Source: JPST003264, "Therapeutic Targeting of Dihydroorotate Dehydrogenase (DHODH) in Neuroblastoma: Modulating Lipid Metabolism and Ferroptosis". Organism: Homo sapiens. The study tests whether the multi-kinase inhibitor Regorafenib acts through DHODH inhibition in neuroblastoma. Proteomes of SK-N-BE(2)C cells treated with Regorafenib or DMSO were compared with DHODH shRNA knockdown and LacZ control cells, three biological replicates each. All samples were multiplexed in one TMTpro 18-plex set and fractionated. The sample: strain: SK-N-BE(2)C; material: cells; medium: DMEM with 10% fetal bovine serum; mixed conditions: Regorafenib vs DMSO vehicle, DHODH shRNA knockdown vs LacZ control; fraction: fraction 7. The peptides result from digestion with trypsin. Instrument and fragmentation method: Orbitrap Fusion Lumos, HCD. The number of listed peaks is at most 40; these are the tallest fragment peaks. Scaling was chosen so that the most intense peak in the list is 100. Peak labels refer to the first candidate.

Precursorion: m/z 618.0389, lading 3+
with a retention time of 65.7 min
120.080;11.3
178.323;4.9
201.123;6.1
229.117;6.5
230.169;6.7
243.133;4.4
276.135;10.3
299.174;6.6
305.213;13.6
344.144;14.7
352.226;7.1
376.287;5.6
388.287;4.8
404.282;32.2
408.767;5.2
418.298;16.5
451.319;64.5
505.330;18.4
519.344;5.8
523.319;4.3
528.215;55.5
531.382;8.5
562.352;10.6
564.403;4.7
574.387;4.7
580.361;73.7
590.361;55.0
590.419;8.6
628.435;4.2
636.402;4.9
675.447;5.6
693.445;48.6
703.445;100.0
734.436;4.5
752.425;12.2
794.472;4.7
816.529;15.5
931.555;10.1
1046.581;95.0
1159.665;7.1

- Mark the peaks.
  int(ID-CO) (201.12), int(ID) (229.12), int(LE) (243.13), tag ion (305.21), int(IDD) (344.14), a1+ (376.29), b1+ (404.28), y1+ (451.32), y2-H2O+ (562.35), y2+ (580.36), b2+ (590.36), a3+ (675.45), y3+ (693.45), b3+ (703.45), b4+ (816.53), b5+ (931.56), b6+ (1046.58), b7+ (1159.67)

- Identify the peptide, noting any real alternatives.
    [TMTpro]-VWLIDDILEK[TMTpro] | high

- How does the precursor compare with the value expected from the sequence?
  Theoretical m/z = 618.0407, thus error = -2.9 ppm.

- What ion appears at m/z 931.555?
  mz=931.555; ion=b5+; description=the first 5 residues (VWLID), charge 1+